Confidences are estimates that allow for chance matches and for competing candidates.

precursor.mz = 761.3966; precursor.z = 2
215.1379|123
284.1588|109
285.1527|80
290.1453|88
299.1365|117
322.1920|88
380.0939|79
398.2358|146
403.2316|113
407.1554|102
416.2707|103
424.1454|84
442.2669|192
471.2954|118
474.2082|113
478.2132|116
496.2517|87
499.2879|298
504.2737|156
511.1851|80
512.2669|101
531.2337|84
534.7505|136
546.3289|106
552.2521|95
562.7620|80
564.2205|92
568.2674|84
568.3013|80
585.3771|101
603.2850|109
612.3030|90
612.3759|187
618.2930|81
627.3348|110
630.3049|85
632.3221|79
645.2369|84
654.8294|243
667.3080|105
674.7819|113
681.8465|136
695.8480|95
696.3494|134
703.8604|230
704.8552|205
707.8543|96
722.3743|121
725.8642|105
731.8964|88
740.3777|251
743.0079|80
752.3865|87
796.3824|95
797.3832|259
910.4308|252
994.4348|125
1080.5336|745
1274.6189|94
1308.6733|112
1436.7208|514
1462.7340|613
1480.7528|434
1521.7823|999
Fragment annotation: 215.1379: b2, 290.1453: y2, 403.2316: y3, 407.1554: internal NYE, 442.2669: b5, 471.2954: a6, 499.2879: b6, 504.2737: y4, 512.2669: y8^2+, 612.3759: b7, 695.8480: y13-18^2+, 696.3494: y13-17^2+, 704.8552: y13^2+, 752.3865: prec-18^2+, 796.3824: y6, 910.4308: y7, 1080.5336: y9
Rank 1: LTGGLGLNYETLDR
Confidence: 0.99
Chemical formula: C66H108N18O23 | Calculated monoisotopic mass: 1520.7835 Da | Error: -3.2 ppm | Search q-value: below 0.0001 | Observed mass: 1520.779 Da | Order not shown by the fragments: G3-L5, Y9-E10, D13-R14

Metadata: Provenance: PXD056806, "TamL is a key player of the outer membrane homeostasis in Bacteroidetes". The sample was sourced from Flavobacterium johnsoniae. Digestion: trypsin. Measurements were performed with timsTOF Pro as the instrument.